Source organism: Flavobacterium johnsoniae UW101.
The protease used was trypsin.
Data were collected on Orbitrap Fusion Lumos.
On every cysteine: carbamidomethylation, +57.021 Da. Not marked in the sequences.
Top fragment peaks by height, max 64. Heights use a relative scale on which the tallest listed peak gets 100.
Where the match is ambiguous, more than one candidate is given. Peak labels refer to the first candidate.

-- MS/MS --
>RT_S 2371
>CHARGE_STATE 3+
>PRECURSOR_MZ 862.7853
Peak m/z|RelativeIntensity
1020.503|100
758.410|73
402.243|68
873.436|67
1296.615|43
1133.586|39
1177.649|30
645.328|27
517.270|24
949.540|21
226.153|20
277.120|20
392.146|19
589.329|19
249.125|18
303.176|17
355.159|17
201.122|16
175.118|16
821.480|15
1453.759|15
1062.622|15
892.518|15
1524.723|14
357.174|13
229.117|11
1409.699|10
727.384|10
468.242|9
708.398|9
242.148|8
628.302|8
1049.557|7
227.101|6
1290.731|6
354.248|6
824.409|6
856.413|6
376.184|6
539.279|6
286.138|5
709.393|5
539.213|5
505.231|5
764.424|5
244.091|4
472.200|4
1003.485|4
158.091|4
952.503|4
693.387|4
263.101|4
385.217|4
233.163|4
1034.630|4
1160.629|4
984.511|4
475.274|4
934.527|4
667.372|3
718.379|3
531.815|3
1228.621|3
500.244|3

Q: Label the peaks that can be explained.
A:
158.091 y1-NH3
175.118 y1
201.122 internal-ID-CO
226.153 b2
227.101 internal-PE
229.117 internal-ID
242.148 internal-QL
244.091 internal-QD
249.125 internal-IM(diox)-CO
263.101 internal-FD
277.120 internal-IM(diox)
286.138 internal-GID
303.176 y3
354.248 b3
355.159 internal-PEQ
357.174 internal-DLQ
376.184 internal-IFD
385.217 y4-NH3
392.146 internal-DIM(diox)
402.243 y4
468.242 internal-PEQL
472.200 internal-DLQD
475.274 b9(2+)
500.244 y5-NH3
505.231 internal-IDIM(diox)
517.270 y5
531.815 b10(2+)
539.213 internal-M(diox)IFD
539.279 internal-PEQLA
589.329 b11(2+)
628.302 y6-NH3
645.328 y6
693.387 internal-PKPEQL
708.398 b6
718.379 b13-H2O(2+)
727.384 b13(2+)
758.410 y7
821.480 b7
856.413 y8-NH3
873.436 y8
892.518 b8
949.540 b9
1003.485 y9-NH3
1020.503 y9
1034.630 a10
1062.622 b10
1133.586 y10
1160.629 b11-NH3
1177.649 b11
1290.731 b12
1296.615 y11
1409.699 y12
1453.759 b13
1524.723 y13

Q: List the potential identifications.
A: {"KPKPEQLAGIDIM(diox)IFDLQDVGAR": 0.90}

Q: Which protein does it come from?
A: Uncharacterized conserved protein UCP016719 (Fjoh_4816, A5FAF7), residues 128 to 150.